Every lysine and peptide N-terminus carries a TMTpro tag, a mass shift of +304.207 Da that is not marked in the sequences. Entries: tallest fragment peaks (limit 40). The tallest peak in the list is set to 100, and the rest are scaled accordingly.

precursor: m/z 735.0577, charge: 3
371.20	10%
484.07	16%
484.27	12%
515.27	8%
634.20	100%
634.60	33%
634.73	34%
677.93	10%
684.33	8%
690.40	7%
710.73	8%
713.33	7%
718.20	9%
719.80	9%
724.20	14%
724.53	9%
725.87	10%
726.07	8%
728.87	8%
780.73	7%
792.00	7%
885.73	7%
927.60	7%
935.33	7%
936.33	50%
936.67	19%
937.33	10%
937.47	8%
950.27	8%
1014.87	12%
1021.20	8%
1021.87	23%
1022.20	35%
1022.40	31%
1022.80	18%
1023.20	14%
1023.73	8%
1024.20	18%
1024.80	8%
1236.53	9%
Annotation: y4 at 515.27, y6^2+ at 371.20, y8^2+ at 484.07, y10^2+ at 634.20, y14^2+ at 885.73, b3 at 724.20, b5 at 936.33, b7 at 1236.53, b14^2+ at 1014.87
First choice: QQYPDWNPEILPSRR
Confidence: confident, 99%
Chemical formula: C93[13C]7H152N26[15N]2O28 | Error: +0.3 ppm | Matched intensity: 36% | Bonds covered: 7 of 14 | Protein match: Zinc finger protein 638 (ZNF638, Q14966) | Residues: 459-473 | Measured neutral mass: 2202.151 Da | Order not shown by the fragments: Q2-Y3, P4-D5, W6-N7, P8-E9, P12-R14

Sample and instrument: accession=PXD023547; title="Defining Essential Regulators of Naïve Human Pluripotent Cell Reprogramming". Organism of origin: Homo sapiens. Recorded for this sample: material: pluripotent stem cell chromatin; extract: anti-PCGF3+5 chromatin immunoprecipitation (RIME). The digestion used trypsin. Acquired on Orbitrap Fusion Lumos with CID. MS2 resolution: low (0.5 m/z tolerance).